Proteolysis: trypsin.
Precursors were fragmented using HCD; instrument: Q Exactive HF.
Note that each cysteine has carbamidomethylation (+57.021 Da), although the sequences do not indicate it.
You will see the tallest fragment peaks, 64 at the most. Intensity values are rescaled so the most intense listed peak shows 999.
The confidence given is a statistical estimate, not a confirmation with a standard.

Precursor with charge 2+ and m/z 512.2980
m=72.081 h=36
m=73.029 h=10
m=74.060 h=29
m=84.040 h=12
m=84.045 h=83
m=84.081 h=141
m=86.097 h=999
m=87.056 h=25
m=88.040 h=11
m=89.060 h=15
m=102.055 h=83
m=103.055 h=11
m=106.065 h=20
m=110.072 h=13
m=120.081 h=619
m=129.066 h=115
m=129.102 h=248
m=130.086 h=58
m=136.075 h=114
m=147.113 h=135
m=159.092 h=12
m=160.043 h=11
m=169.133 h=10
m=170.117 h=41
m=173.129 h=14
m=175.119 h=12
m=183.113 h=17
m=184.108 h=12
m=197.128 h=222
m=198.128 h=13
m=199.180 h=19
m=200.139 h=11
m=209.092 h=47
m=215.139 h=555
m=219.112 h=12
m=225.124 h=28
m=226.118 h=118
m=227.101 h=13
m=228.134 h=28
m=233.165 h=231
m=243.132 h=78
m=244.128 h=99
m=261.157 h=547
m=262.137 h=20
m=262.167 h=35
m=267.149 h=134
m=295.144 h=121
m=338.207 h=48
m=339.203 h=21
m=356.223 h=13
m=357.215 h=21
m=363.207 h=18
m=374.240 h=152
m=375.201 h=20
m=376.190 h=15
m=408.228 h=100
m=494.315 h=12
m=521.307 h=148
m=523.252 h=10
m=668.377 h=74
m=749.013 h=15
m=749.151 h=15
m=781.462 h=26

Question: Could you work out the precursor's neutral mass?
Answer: Computed: 1022.581 Da. Method: (m/z − 1.00728) × 2.

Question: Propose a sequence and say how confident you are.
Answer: EILFFLNK
How sure: secure, 99%
Lower-ranked matches: none

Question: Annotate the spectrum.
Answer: imm(E-H2O) at 84.045; imm(K-NH3) at 84.081; imm(L/I) at 86.097; imm(N) at 87.056; a1 at 102.055; imm(F) at 120.081; y1-H2O at 129.102; y1-NH3 at 130.086; y1 at 147.113; int(LN-CO) at 200.139; a2 at 215.139; b2-H2O at 225.124; int(LN) at 228.134; b2 at 243.132; y2-NH3 at 244.128; y2 at 261.157; int(FF-CO) at 267.149; int(FF) at 295.144; b3-H2O at 338.207; b3 at 356.223; y3-NH3 at 357.215; y3 at 374.240; int(FLN) at 375.201; int(LFF) at 408.228; y4 at 521.307; y5 at 668.377; y6 at 781.462

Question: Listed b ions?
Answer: b2 and b3.

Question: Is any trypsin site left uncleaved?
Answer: None.